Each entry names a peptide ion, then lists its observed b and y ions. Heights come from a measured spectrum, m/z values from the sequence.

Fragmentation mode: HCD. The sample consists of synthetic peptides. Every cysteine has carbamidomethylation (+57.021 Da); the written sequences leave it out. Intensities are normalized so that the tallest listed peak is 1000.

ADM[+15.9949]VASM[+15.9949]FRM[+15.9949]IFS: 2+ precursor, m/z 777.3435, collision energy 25
- {187.071, 20} b2
- {253.118, 370} y2
- {334.107, 910} b3
- {366.202, 30} y3
- {433.175, 440} b4
- {504.212, 360} b5
- {521.228, 100} b9²⁺
- {591.244, 60} b6
- {594.746, 1000} b10²⁺
- {610.794, 20} y10²⁺
- {651.288, 530} b11²⁺
- {669.339, 180} y5
- {684.311, 80} y11²⁺
- {724.822, 220} b12²⁺
- {738.280, 70} b7
- {741.825, 10} y12²⁺
- {816.407, 210} y6
- {885.348, 50} b8
- {963.443, 130} y7
- {1041.449, 80} b9
- {1050.475, 540} y8
- {1121.512, 640} y9
- {1188.485, 110} b10
- {1220.580, 190} y10
- {1301.569, 210} b11

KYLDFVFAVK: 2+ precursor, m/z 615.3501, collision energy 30
- {147.113, 575} y1
- {246.181, 341} y2
- {292.166, 255} b2
- {317.218, 255} y3
- {405.250, 128} b3
- {457.245, 64} b7²⁺
- {464.287, 383} y4
- {492.763, 21} b8²⁺
- {520.277, 149} b4
- {563.355, 128} y5
- {667.345, 85} b5
- {710.424, 319} y6
- {766.413, 234} b6
- {825.451, 511} y7
- {913.482, 192} b7
- {938.535, 1000} y8
- {984.519, 341} b8
- {1083.587, 149} b9
- {1101.598, 808} y9

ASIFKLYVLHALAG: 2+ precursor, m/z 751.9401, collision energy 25
- {147.076, 40} y2
- {260.160, 20} y3
- {272.160, 60} b3
- {331.198, 30} y4
- {419.229, 80} b4
- {468.257, 140} y5
- {542.829, 30} y10²⁺
- {547.324, 40} b5
- {581.341, 100} y6
- {586.845, 410} b10²⁺
- {616.364, 80} y11²⁺
- {622.364, 950} b11²⁺
- {660.408, 110} b6
- {672.906, 50} y12²⁺
- {678.906, 1000} b12²⁺
- {680.409, 80} y7
- {714.424, 920} b13²⁺
- {823.471, 70} b7
- {843.472, 130} y8
- {922.540, 90} b8
- {956.556, 110} y9
- {1035.624, 190} b9
- {1084.651, 50} y10
- {1172.683, 40} b10
- {1231.720, 30} y11
- {1243.720, 30} b11

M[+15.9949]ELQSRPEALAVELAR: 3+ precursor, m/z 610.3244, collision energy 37
- {175.119, 380} y1
- {246.156, 70} y2
- {277.085, 290} b2
- {294.179, 10} y5²⁺
- {359.240, 310} y3
- {381.184, 30} b6²⁺
- {390.169, 180} b3
- {486.280, 10} y9²⁺
- {488.283, 350} y4
- {494.232, 20} b8²⁺
- {529.750, 50} b9²⁺
- {534.806, 40} y10²⁺
- {587.351, 350} y5
- {612.857, 80} y11²⁺
- {656.373, 510} y12²⁺
- {658.388, 520} y6
- {720.402, 920} y13²⁺
- {761.361, 20} b6
- {771.472, 130} y7
- {776.944, 1000} y14²⁺
- {841.465, 290} y15²⁺
- {842.509, 180} y8
- {971.552, 40} y9
- {987.456, 20} b8
- {1058.494, 30} b9
- {1068.605, 380} y10

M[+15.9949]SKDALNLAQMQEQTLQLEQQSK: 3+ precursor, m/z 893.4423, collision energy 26
- {147.113, 167} y1
- {234.145, 444} y2
- {362.203, 278} y3
- {388.684, 111} b7²⁺
- {430.727, 56} y7²⁺
- {445.226, 500} b8²⁺
- {478.197, 56} b4
- {480.745, 444} b9²⁺
- {487.269, 56} y8²⁺
- {490.262, 611} y4
- {544.774, 333} b10²⁺
- {549.234, 111} b5
- {610.294, 222} b11²⁺
- {619.305, 778} y5
- {662.318, 278} b6
- {666.344, 111} y11²⁺
- {674.323, 167} b12²⁺
- {732.389, 944} y6
- {738.845, 333} b13²⁺
- {776.361, 444} b7
- {795.893, 111} y13²⁺
- {802.874, 111} b14²⁺
- {853.398, 278} b15²⁺
- {859.923, 56} y14²⁺
- {860.447, 1000} y7
- {889.445, 500} b8
- {909.940, 56} b16²⁺
- {960.482, 611} b9
- {973.531, 667} y8
- {973.969, 167} b17²⁺
- {1030.511, 167} b18²⁺
- {1074.579, 778} y9
- {1088.541, 444} b10
- {1202.638, 611} y10
- {1219.581, 222} b11
- {1223.091, 111} b21²⁺
- {1331.680, 500} y11
- {1347.640, 167} b12
- {1459.739, 278} y12
- {1476.682, 111} b13
- {1590.779, 111} y13

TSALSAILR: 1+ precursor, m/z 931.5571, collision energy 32
- {175.119, 1000} y1
- {189.087, 30} b2
- {260.124, 230} b3
- {288.203, 140} y2
- {373.208, 170} b4
- {401.287, 80} y3
- {460.240, 130} b5
- {472.324, 100} y4
- {531.277, 580} b6
- {559.356, 80} y5
- {644.361, 270} b7
- {672.440, 40} y6
- {743.477, 60} y7
- {757.445, 40} b8
- {830.509, 80} y8

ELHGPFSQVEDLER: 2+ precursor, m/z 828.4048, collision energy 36
- {175.119, 370} y1
- {304.162, 70} y2
- {380.193, 460} b3
- {417.246, 490} y3
- {437.214, 100} b4
- {532.273, 140} y4
- {661.315, 120} y5
- {707.341, 190} y12²⁺
- {760.384, 140} y6
- {888.442, 80} y7
- {975.474, 250} y8
- {1122.543, 140} y9
- {1219.595, 590} y10
- {1239.564, 30} b11
- {1276.617, 1000} y11
- {1413.676, 40} y12

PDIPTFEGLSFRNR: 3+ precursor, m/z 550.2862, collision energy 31
- {213.087, 370} b2
- {326.171, 70} b3
- {425.238, 30} y7²⁺
- {563.294, 30} y9²⁺
- {613.817, 70} y10²⁺
- {662.344, 1000} y11²⁺
- {718.886, 140} y12²⁺
- {776.399, 130} y13²⁺

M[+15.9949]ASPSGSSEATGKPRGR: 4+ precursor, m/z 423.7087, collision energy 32
- {175.119, 20} y1
- {219.080, 240} b2
- {232.140, 20} y2
- {243.151, 20} y4²⁺
- {257.824, 30} y7³⁺
- {281.503, 40} y8³⁺
- {306.112, 90} b3
- {307.198, 10} y5²⁺
- {335.709, 180} y6²⁺
- {353.528, 50} y10³⁺
- {382.539, 20} y11³⁺
- {386.233, 450} y7²⁺
- {401.546, 20} y12³⁺
- {403.165, 10} b4
- {421.751, 1000} y8²⁺
- {430.557, 20} y13³⁺
- {462.908, 180} y14³⁺
- {485.294, 50} y4
- {486.273, 490} y9²⁺
- {491.918, 20} y15³⁺
- {529.789, 530} y10²⁺
- {547.218, 60} b6
- {573.305, 130} y11²⁺
- {601.815, 230} y12²⁺
- {634.250, 20} b7
- {645.331, 290} y13²⁺
- {670.411, 20} y6
- {693.858, 20} y14²⁺
- {721.282, 10} b8